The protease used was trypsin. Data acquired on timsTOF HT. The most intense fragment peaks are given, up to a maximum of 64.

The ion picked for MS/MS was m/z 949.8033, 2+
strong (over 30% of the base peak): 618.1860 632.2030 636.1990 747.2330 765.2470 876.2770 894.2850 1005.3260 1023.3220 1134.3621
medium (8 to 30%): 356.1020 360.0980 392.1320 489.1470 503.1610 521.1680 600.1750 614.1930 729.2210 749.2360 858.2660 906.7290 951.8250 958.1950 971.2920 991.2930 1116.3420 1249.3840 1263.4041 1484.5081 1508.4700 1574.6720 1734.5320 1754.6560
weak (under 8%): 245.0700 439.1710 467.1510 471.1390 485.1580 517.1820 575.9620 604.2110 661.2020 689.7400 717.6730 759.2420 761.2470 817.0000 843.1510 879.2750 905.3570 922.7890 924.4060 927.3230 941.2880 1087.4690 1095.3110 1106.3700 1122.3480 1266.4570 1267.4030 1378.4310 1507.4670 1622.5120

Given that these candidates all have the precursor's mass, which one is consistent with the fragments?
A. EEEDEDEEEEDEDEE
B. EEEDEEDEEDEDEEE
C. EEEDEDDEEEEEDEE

Which one? A, EEEDEDEEEEDEDEE. The b and y ions that match come to 17 for A, 14 for B and 11 for C.

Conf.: 99%
Ion assignments: 392.1320 is y(3)+, 485.1580 is b(4)-H2O+, 489.1470 is int(EDED), 503.1610 is b(4)+, 517.1820 is int(EEEE), 521.1680 is y(4)+, 604.2110 is a(5)+, 614.1930 is b(5)-H2O+, 618.1860 is y(5)-H2O+, 632.2030 is b(5)+, 636.1990 is y(5)+, 729.2210 is b(6)-H2O+, 747.2330 is b(6)+, 765.2470 is y(6)+, 858.2660 is b(7)-H2O+, 876.2770 is b(7)+, 894.2850 is y(7)+, 941.2880 is precursor-NH3++, 1005.3260 is b(8)+, 1023.3220 is y(8)+, 1106.3700 is a(9)+, 1116.3420 is b(9)-H2O+, 1134.3621 is b(9)+, 1249.3840 is y(10)-H2O+, 1263.4041 is b(10)+, 1267.4030 is y(10)+, 1378.4310 is b(11)+, 1507.4670 is b(12)+, 1508.4700 is b(12)+ iso1, 1622.5120 is b(13)+